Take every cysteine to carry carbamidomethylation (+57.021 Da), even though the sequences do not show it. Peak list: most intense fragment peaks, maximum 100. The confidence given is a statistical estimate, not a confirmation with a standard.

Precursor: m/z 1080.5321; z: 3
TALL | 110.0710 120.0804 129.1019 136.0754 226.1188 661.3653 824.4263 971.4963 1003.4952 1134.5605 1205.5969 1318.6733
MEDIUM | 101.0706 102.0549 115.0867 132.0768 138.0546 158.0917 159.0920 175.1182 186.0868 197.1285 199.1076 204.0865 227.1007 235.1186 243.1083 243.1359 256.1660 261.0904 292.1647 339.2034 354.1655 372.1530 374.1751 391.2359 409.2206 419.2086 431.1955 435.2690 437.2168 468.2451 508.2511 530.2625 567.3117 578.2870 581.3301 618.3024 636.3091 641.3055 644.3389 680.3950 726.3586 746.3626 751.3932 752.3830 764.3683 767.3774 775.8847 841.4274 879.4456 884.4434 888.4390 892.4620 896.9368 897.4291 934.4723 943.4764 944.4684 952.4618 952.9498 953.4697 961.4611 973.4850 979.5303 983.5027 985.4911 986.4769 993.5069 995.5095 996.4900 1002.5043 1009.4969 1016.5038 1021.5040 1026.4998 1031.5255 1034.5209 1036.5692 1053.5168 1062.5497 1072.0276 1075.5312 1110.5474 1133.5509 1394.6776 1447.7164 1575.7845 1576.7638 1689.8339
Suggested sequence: EGIHAQQKEP[Oxidation]M[Oxidation]IGVNQELAYFYPELFR
ID confidence: 0.85
Molecular formula: C147H219N37O44S
Bonds covered: 21 of 26
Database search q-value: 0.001
Protein match: Alpha-S1-casein (CSN1S1, P02662)
Taxon: Bos taurus
Measured neutral mass: 3238.574 Da
Stretches of unproven order: E1-H4, P23-E24, L25-F26
Ions assigned:
y1 175.1182
y3 435.2690
y5 661.3653
y6 824.4263
y7 971.4963
y9 1205.5969
y10 1318.6733
y11 1447.7164
y12 1575.7845
y13 1689.8339
b4 437.2168
b5 508.2511
b6 636.3091
b7 764.3683
b8 892.4620
b9 1021.5040
b10 1134.5605
b11 2+ 641.3055
b12 1394.6776
b13 2+ 726.3586
b14 2+ 775.8847
b16 2+ 896.9368
b17 2+ 961.4611
b19 2+ 1053.5168
y1-NH3 158.0917
y5-NH3 644.3389
b4-H2O 419.2086
b6-H2O 618.3024
b7-H2O 746.3626
b7-NH3 2+ 374.1751
b9-H2O 1003.4952
b14-NH3 2+ 767.3774
b17-H2O 2+ 952.4618
b17-NH3 2+ 952.9498
b18-NH3 2+ 1009.4969
a1 102.0549
a4 409.2206
a9 993.5069
PE-CO internal 199.1076
PE internal 227.1007
NQ internal 243.1083
EL internal 243.1359
P[Oxidation]M[Oxidation] internal 261.0904
NQE internal 372.1530
P[Oxidation]M[Oxidation]IG internal 431.1955
P[Oxidation]M[Oxidation]IGV internal 530.2625
imm(Q) 101.0706
imm(H) 110.0710
imm(F) 120.0804
imm(Y) 136.0754

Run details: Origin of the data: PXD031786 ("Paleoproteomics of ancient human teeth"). The specimen is from Homo sapiens. Sample details: material: ancient tooth. Digestion enzyme: trypsin. The instrument used was Orbitrap Exploris 480.